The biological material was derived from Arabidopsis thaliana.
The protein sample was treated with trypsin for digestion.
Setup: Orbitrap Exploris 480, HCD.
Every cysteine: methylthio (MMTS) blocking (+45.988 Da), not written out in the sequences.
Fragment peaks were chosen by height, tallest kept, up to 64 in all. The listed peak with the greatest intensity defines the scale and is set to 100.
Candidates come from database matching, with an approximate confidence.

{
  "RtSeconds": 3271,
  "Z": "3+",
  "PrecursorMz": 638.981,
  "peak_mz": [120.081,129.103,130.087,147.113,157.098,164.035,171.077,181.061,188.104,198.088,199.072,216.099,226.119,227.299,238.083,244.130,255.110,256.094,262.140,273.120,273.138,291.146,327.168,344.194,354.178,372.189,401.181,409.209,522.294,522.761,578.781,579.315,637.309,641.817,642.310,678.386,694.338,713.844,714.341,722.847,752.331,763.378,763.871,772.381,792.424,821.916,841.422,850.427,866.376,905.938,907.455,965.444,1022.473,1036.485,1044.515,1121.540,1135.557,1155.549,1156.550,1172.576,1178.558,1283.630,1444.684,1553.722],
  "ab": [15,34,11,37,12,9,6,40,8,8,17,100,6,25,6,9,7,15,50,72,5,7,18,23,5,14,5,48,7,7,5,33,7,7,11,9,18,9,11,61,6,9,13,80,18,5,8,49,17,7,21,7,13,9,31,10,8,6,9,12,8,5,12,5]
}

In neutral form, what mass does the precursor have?
1913.921 Da, which is the difference m/z − 1.00728 multiplied by 3.

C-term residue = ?
K, lysine.

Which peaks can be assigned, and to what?
147.113: y1 +K; 262.140: y2 +D; 409.209: y3 +F; 522.294: y4 +L; 579.315: y5 +G; 678.386: y6 +V; 792.424: y7 +N; 907.455: y8 +D; 1044.515: y9 +H; 522.761: y9^2+; 1172.576: y10 +Q; 694.338: y12^2+ +SQ; 1444.684: y13 +G; 722.847: y13^2+; 772.381: y14^2+ +V; 821.916: y15^2+ +V; 850.427: y16^2+ +G; 216.099: b2 +SQ; 273.120: b3 +G; 372.189: b4 +V; 129.103: y1-H2O; 130.087: y1-NH3; 244.130: y2-H2O; 1155.549: y10-NH3; 641.817: y11-H2O^2+; 642.310: y11-NH3^2+; 713.844: y13-H2O^2+; 714.341: y13-NH3^2+; 763.378: y14-H2O^2+; 763.871: y14-NH3^2+; 841.422: y16-H2O^2+; 905.938: y17-NH3^2+; 198.088: b2-H2O; 199.072: b2-NH3; 255.110: b3-H2O; 256.094: b3-NH3; 354.178: b4-H2O; 188.104: a2; 344.194: a4; 157.098: internal-GV; 401.181: internal-GSQQ; 120.081: imm. F; 1156.550: y10-NH3 isotope

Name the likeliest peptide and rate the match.
SQGVVGSQQHDNVGLFDK (very strong, 99%)

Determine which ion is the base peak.
The peak at m/z 216.099 is assigned to b2, which represents the first 2 residues (SQ), charge 1+.

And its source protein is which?
Uncharacterized protein AT4g20720 (F21C20.70, Q9SVH5), residues 242 to 259; it is shared, with other genes numbering 7.